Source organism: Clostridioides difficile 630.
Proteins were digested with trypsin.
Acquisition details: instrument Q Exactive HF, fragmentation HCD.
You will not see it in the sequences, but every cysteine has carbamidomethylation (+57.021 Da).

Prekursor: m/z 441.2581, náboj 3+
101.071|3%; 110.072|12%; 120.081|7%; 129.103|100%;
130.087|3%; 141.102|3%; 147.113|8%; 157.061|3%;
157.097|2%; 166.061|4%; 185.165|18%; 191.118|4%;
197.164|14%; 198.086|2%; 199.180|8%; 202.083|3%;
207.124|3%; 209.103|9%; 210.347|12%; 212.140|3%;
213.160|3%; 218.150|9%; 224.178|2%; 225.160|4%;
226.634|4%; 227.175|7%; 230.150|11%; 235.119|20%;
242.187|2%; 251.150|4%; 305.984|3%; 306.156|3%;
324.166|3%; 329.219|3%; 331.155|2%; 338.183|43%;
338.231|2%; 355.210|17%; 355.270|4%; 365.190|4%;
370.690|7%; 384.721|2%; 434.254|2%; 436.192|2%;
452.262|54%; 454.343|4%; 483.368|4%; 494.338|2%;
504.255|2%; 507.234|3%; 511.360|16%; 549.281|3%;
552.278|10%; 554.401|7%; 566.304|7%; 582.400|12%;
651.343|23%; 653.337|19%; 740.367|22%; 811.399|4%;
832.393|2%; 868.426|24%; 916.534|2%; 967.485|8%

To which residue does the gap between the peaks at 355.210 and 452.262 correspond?
The difference is 97.052, which corresponds to proline (P), residue mass 97.053.

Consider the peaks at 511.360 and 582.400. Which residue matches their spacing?
The gap equals 71.040 and corresponds to alanine (A), which has a residue mass of 71.037.

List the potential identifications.
KILVGASSNPHAK
Reliability: 99%

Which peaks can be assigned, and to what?
H immonium at 110.072 | y1-H2O at 129.103 | y1-NH3 at 130.087 | y1 at 147.113 | internal-VG at 157.097 | internal-LV-CO at 185.165 | internal-IL-CO at 199.180 | internal-SN at 202.083 | internal-PH-CO at 207.124 | internal-HA at 209.103 | internal-LV at 213.160 | y2 at 218.150 | b2-H2O at 224.178 | b2-NH3 at 225.160 | y4 2+ at 226.634 | internal-IL at 227.175 | internal-PH at 235.119 | b2 at 242.187 | internal-PHA at 306.156 | y3-NH3 at 338.183 | y3 at 355.210 | b3 at 355.270 | y7 2+ at 370.690 | y4-H2O at 434.254 | internal-SNPH at 436.192 | y4 at 452.262 | b4 at 454.343 | a5 at 483.368 | b5-NH3 at 494.338 | b5 at 511.360 | y5-NH3 at 549.281 | a6 at 554.401 | y5 at 566.304 | b6 at 582.400 | y6 at 653.337 | y7 at 740.367 | y8 at 811.399 | y9 at 868.426 | y10 at 967.485